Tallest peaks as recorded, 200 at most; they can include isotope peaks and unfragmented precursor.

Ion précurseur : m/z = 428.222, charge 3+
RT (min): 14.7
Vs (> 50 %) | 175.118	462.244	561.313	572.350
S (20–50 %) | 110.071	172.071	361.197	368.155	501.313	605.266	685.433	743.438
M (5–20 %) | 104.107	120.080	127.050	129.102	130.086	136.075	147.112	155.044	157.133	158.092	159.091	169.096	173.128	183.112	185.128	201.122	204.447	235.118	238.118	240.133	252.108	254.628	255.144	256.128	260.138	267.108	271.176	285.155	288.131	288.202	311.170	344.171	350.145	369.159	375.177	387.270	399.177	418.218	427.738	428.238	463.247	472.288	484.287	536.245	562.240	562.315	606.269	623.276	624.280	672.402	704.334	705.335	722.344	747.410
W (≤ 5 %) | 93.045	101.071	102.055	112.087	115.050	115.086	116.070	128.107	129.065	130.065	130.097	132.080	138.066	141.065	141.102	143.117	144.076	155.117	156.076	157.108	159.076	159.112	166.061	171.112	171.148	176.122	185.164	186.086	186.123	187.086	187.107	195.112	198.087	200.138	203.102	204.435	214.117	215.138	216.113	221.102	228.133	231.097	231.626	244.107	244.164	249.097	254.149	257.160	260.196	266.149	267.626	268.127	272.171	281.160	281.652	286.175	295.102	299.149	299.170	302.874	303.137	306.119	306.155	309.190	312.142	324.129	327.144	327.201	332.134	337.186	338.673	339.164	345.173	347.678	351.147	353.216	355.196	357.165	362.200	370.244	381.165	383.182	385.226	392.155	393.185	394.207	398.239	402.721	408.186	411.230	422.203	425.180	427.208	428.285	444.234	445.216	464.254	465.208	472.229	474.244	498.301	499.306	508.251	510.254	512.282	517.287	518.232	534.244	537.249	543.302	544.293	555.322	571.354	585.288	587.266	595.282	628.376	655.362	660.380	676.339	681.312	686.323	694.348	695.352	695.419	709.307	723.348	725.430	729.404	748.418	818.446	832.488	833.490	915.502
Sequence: TEHPASVVTWR [99%]
Elemental formula: C57H87N17O17
Calculated mass: 1281.6466 Da
Matched intensity: 49%
Backbone bonds with an ion: 9 of 10
Species: Mus musculus
Observed mass: 1281.644 Da
Residues the ladder does not order: T1-E2
Ions assigned: 102.055 (imm E), 110.071 (imm H), 112.087 (imm R-17), 141.065 (int(AS-18)), 141.102 (int(PA-28)), 157.108 (y1-18), 158.092 (y1-17), 159.076 (int(AS)), 159.091 (imm W), 159.112 (int(SV-28)), 169.096 (int(PA)), 173.128 (int(VT-28)), 175.118 (y1), 176.122 (y1 isotope), 183.112 (int(VT-18)), 187.107 (int(SV)), 201.122 (int(VT)), 203.102 (a2), 231.097 (b2), 231.626 (y3^2), 235.118 (int(HP)), 238.118 (int(PAS-18)), 249.097 (int(EH-18)), 256.128 (int(PAS)), 267.108 (int(EH)), 281.160 (y4^2), 286.175 (int(SVV)), 303.137 (b6-18^2), 306.155 (int(HPA)), 312.142 (b6^2), 344.171 (y2-17), 345.173 (y2-17 isotope), 350.145 (b3-18), 351.147 (b3-18 isotope), 355.196 (int(PASV)), 361.197 (y2), 362.200 (y2 isotope), 368.155 (b3), 369.159 (b3 isotope), 393.185 (int(HPAS)), 444.234 (y3-18), 445.216 (y3-17), 462.244 (y3), 463.247 (y3 isotope), 464.254 (y3 2nd isotope), 465.208 (b4), 508.251 (a5), 518.232 (b5-18), 536.245 (b5), 537.249 (b5 isotope), 543.302 (y4-18), 561.313 (y4), 562.315 (y4 isotope), 595.282 (a6), 605.266 (b6-18), 606.269 (b6-18 isotope), 623.276 (b6), 624.280 (b6 isotope), 660.380 (y5), 694.348 (a7), 695.352 (a7 isotope), 704.334 (b7-18), 705.335 (b7-18 isotope), 722.344 (b7), 723.348 (b7 isotope), 729.404 (y6-18), 747.410 (y6), 748.418 (y6 isotope), 818.446 (y7), 915.502 (y8)
Likely also present: GNLANVIR [z=2] - 172.071 (b2), 285.155 (b3), 288.202 (y2), 387.270 (y3), 501.313 (y4), 572.350 (y5), 685.433 (y6)

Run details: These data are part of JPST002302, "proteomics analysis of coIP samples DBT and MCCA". Sample species: Mus musculus. Proteolytic enzyme: trypsin. Tandem mass spectra were obtained on Q Exactive by means of HCD fragmentation.